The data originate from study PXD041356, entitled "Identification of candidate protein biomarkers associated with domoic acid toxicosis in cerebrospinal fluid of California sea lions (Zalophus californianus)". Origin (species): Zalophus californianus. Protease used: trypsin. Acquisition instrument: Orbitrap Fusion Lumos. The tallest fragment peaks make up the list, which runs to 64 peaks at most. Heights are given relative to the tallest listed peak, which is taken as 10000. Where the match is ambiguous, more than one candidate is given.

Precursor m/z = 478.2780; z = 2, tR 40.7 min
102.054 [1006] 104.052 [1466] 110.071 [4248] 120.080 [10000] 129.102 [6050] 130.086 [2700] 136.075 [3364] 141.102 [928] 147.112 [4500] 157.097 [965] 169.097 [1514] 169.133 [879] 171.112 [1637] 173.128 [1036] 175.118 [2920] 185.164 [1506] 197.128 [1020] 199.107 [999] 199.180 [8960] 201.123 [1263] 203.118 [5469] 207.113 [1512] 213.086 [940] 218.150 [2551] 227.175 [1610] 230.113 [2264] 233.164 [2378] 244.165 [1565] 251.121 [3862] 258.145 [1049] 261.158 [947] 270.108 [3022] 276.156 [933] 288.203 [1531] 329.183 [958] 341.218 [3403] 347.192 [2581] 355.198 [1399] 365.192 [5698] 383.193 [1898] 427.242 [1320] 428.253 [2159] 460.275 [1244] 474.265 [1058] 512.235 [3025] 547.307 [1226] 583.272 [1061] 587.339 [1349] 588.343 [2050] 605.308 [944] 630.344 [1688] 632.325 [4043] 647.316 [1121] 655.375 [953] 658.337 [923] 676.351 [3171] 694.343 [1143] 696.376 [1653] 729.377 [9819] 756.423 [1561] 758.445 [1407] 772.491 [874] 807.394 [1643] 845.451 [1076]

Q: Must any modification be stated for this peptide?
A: No, nothing to report.

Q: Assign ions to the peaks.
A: Imm-E 102.054, y1-H2O 129.102, y1-NH3 130.086, y1 147.112, a2 199.180, y2-NH3 201.123, y2 218.150, b2 227.175, int PGD 270.108, y3-H2O 329.183, y3 347.192, y7++ 365.192, int IPGD 383.193, y4 460.275, int PGDLE 512.235, int PGDLEA 583.272, y6 632.325, y7 729.377

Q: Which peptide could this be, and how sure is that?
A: IIPGDLEAK 0.99

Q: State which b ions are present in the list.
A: b2.

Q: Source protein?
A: Glutamate decarboxylase 1 (GAD1, A0A6J2CMR2), residues 319 to 327.

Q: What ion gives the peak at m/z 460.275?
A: At m/z 460.275: y4, corresponding to the last 4 residues (LEAK), charge 1+.

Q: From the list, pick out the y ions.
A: y1, y2, y3, y4, y6 and y7.